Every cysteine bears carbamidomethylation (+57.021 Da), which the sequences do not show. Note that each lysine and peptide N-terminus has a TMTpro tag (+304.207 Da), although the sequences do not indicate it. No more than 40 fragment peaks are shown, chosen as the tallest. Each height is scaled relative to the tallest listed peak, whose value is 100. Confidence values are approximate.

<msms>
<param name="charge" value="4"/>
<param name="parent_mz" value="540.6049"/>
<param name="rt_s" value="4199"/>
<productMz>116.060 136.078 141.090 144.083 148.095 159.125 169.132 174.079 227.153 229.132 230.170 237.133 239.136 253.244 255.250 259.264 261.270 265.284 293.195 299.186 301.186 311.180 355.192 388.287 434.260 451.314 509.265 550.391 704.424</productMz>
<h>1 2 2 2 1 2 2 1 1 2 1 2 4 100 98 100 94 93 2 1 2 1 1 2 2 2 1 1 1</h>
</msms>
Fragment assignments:
m/z 451.314: y(1) +K
m/z 550.391: y(2) +V
m/z 434.260: b(1) +E
Best hit: EKKPVDVK
Reliability: high, 90%
Modifications: only the fixed ones; Elemental formula: C74[13C]28H175N15[15N]8O25; Monoisotopic mass: 2158.3832 Da; Error: +3.4 ppm; Intensity explained: 1%; Cleavages seen: 3 of 7; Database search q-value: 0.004; Observed mass: 2158.390 Da; Order taken from the database: K2-D6

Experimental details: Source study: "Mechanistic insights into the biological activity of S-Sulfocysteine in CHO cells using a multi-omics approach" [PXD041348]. The origin of the sample is Cricetulus griseus. For digestion, trypsin was used. Recorded on timsTOF Pro.